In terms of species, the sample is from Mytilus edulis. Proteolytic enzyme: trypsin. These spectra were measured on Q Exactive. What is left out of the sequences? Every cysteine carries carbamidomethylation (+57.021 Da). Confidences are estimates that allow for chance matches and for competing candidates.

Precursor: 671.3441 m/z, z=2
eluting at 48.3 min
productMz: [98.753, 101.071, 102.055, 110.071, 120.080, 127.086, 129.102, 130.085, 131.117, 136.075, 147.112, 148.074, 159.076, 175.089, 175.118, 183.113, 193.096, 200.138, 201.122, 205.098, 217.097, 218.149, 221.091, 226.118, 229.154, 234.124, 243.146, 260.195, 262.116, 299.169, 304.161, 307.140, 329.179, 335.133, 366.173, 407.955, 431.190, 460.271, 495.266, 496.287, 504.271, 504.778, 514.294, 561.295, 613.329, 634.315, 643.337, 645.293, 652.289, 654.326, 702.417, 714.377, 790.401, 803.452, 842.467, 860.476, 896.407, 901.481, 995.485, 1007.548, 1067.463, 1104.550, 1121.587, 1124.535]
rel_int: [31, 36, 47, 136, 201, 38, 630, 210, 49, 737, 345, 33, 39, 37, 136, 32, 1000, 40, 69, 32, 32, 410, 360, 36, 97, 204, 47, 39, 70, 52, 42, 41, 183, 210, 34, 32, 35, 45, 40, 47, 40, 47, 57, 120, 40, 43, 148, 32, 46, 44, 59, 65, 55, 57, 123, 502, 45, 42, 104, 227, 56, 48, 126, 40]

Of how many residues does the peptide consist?
12 amino acid residues.

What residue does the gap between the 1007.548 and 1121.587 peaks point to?
The residue mass of asparagine (N) is 114.043, which matches the gap of 114.039.

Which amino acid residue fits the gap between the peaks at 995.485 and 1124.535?
Measured gap 129.050 versus residue mass 129.043: a match to glutamate (E).

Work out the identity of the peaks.
y1 at 147.112, y2 at 218.149, y4 at 460.271, y6 at 702.417, y7 at 803.452, y8 at 860.476, y9 at 1007.548, y9++ at 504.271, y10 at 1121.587, y10++ at 561.295, b2 at 221.091, b3 at 335.133, b9 at 995.485, b10 at 1124.535, y1-H2O at 129.102, y1-NH3 at 130.085, y2-H2O at 200.138, y2-NH3 at 201.122, y3-H2O at 329.179, y8-H2O at 842.467, y9-H2O++ at 495.266, y10-NH3 at 1104.550, y11-NH3++ at 634.315, a2 at 193.096, a3 at 307.140, internal-GT at 159.076, internal-FG at 205.098, internal-NF-CO at 234.124, internal-NK at 243.146, internal-NF at 262.116, Imm-E at 102.055, Imm-F at 120.080, Imm-Y at 136.075

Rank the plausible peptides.
GYNFGTNKLEAK
Probability: 0.99

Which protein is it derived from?
VDAC2 (MEDL_32492, A0A8S3SPQ5), residues 59 to 70.

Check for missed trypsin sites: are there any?
Missed cleavage count: 1; located after K8.

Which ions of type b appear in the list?
b2, b3, b9 and b10.